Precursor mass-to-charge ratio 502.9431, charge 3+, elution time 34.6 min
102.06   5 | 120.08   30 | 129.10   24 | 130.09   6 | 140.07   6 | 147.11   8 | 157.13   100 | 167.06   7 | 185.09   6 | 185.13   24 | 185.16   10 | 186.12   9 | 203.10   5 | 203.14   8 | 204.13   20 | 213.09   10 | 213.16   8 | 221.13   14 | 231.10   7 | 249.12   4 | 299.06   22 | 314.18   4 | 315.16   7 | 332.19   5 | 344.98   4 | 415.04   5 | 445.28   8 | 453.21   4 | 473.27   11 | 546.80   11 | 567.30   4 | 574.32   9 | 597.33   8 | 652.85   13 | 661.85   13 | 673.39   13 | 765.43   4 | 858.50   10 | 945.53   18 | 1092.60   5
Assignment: AIETFSGKVELQGK
Match confidence: high
Elemental formula: C67H111N17O22
Calculated mass: 1505.8090 Da
Error: -1.0 ppm
Protein match: Insulin-like growth factor 2 mRNA-binding protein 1 (IGF2BP1, Q9NZI8)
Protein positions: 53-66
Order not shown by the fragments: A1-I2, G7-K8
Peak assignments:
102.06  immonium E
120.08  immonium F
129.10  y(1)-H2O
130.09  y(1)-NH3
147.11  y(1)
157.13  a(2)
185.13  b(2)
186.12  y(2)-H2O
203.10  ET-CO internal
204.13  y(2)
213.09  ET-H2O internal
221.13  TF-CO internal
231.10  ET internal
249.12  TF internal
314.18  y(3)-H2O
315.16  y(3)-NH3
332.19  y(3)
445.28  y(4)
473.27  y(9) 2+
546.80  y(10) 2+
574.32  y(5)
597.33  y(11) 2+
652.85  y(12)-H2O 2+
661.85  y(12) 2+
673.39  y(6)
858.50  y(8)
945.53  y(9)
1092.60  y(10)

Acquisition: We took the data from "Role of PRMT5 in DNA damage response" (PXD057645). Sampled organism(s): Homo sapiens. The sample: treatment: untreated. The peptides come from proteins digested with trypsin. Fragmentation was carried out by HCD, with Orbitrap Exploris 240 as the instrument.